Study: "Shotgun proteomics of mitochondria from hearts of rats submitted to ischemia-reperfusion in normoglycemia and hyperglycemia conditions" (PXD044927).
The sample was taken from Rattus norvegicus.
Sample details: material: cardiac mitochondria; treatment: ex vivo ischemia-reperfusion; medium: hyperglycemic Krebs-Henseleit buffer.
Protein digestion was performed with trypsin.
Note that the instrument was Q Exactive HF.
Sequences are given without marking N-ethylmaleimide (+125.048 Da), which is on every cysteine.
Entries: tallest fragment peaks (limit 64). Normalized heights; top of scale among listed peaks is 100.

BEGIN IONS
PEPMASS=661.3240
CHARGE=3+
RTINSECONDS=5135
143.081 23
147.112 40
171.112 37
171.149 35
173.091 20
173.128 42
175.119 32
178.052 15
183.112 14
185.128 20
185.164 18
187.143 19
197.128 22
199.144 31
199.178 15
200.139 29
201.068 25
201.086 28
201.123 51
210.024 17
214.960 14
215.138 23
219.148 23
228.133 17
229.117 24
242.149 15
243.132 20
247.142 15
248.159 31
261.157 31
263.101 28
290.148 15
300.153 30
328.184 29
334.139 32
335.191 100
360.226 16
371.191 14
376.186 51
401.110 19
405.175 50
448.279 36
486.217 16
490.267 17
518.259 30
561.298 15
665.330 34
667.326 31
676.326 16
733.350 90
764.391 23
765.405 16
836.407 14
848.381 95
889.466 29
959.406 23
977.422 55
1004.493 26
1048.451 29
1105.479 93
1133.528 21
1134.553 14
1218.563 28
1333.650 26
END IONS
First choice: AAFDIFVLGAEDGCISTK
P(correct): 99%
Other contenders: -
Modifications: only the fixed ones
Chemical formula: C89H136N20O29S
Calculated monoisotopic mass: 1980.9503 Da
Precursor mass error: -0.1 ppm
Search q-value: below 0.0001
Source protein: Troponin C, slow skeletal and cardiac muscles (Tnnc1, Q4PP99)
Stretches of unproven order: none
Explained peaks: {"y3+": 335.191, "y7+": 848.381, "y10+": 1105.479, "y6+": 733.350, "y8+": 977.422, "int(IS)": 201.123, "int(FDI)": 376.186, "b4+": 405.175, "int(IS-CO)": 173.128, "y1+": 147.112, "int(LG)": 171.112, "y4+": 448.279, "b6+": 665.330, "int(AFD)": 334.139, "y2+": 248.159, "int(IF)": 261.157, "b5+": 518.259, "y9+": 1048.451, "int(AE)": 201.086, "y11+": 1218.563, "int(FD)": 263.101, "int(DI)": 229.117, "int(FV-CO)": 219.148, "y8-H2O+": 959.406, "b2+": 143.081, "b7+": 764.391, "int(AE-CO)": 173.091, "int(DGC)": 401.110, "a5+": 490.267, "int(IFV)": 360.226, "y5+": 676.326, "int(FV)": 247.142, "int(LGA)": 242.149, "b3+": 290.148, "int(LGAE)": 371.191, "int(IS-H2O)": 183.112}